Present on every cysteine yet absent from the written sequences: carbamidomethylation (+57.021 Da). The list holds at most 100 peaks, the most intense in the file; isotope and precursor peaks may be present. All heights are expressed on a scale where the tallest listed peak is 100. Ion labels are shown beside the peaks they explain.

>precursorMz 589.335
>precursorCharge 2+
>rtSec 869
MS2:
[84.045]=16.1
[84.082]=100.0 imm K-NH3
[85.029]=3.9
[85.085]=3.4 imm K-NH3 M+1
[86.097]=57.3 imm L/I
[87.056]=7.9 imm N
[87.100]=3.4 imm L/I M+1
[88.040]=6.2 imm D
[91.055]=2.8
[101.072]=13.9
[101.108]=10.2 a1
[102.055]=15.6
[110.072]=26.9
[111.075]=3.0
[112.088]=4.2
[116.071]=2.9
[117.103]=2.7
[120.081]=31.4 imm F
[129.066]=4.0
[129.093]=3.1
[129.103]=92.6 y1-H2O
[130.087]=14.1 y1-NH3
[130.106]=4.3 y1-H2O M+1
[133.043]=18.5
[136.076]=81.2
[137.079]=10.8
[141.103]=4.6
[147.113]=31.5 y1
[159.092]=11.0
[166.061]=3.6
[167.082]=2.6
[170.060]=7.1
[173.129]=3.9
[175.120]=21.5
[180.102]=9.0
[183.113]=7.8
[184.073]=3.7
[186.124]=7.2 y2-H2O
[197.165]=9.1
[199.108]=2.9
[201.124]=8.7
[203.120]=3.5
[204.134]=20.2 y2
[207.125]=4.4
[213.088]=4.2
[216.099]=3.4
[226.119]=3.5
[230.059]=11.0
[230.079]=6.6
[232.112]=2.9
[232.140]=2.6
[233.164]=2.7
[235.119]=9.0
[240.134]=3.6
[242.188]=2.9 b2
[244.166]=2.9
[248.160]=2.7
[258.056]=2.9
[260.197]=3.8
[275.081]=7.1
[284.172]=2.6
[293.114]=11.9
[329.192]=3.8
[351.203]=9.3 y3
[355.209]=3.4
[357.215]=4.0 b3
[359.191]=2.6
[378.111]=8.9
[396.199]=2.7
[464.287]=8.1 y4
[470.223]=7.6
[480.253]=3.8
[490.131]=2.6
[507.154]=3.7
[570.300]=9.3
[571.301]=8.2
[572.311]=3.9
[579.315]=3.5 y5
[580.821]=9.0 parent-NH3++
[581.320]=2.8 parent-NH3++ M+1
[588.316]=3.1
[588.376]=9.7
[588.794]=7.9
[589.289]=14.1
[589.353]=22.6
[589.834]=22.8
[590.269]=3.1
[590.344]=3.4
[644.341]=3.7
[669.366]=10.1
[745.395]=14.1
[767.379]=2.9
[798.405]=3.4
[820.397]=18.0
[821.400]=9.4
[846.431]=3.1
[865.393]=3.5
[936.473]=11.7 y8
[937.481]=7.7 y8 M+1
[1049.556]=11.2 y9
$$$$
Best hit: KLDNKDLFGK
Assignment confidence: 99%
Modifications: none
Backbone bonds with an ion: 8 of 9
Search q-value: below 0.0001
Residues whose order the peaks leave open: N4-K5

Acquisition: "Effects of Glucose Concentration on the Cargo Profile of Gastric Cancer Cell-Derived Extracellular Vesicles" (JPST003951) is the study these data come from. The origin of the sample is Mus musculus. Recorded for this sample: strain: GAN-KP gastric cancer cells; material: extracellular vesicles from conditioned medium. Protein cleavage by trypsin. Acquisition instrument: Q Exactive.